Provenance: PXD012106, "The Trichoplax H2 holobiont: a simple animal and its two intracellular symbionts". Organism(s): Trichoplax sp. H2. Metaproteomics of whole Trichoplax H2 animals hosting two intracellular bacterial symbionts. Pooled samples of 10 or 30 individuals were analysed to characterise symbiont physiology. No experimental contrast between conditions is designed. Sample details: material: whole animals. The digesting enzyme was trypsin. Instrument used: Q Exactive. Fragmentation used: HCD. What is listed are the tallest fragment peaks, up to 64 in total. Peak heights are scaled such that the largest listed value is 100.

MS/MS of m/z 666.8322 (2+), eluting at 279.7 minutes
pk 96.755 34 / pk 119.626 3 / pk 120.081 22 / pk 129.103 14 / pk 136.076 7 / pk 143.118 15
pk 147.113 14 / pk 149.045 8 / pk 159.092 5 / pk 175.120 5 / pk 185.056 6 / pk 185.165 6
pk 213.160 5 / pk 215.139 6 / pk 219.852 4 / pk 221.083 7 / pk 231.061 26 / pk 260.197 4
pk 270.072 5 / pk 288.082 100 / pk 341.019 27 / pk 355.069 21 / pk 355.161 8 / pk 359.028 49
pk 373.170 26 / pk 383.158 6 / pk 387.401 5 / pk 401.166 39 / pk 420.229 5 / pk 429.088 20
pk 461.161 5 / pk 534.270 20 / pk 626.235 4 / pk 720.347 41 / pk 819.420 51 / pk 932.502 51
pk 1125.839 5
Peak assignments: 129.103: y1-H2O, 147.113: y1, 159.092: imm W, 185.165: internal-LV-CO, 213.160: internal-LV, 231.061: b2, 260.197: y2, 270.072: b3-H2O, 288.082: b3, 373.170: a4, 383.158: b4-H2O, 401.166: b4, 420.229: y3, 461.161: internal-WNC[Carbamidomethyl], 534.270: y4, 720.347: y5, 819.420: y6, 932.502: y7
Ranked matches:
#1 DDGLLVWNC[Carbamidomethyl]IK (99%)
Calculated mass: 1331.6544 Da; Share of listed intensity explained: 62%; Bond coverage: 9 of 10; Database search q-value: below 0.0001; Protein match: Lipoxygenase domain-containing protein (TRIADDRAFT_63720, B3RR87); Position in protein: 470-480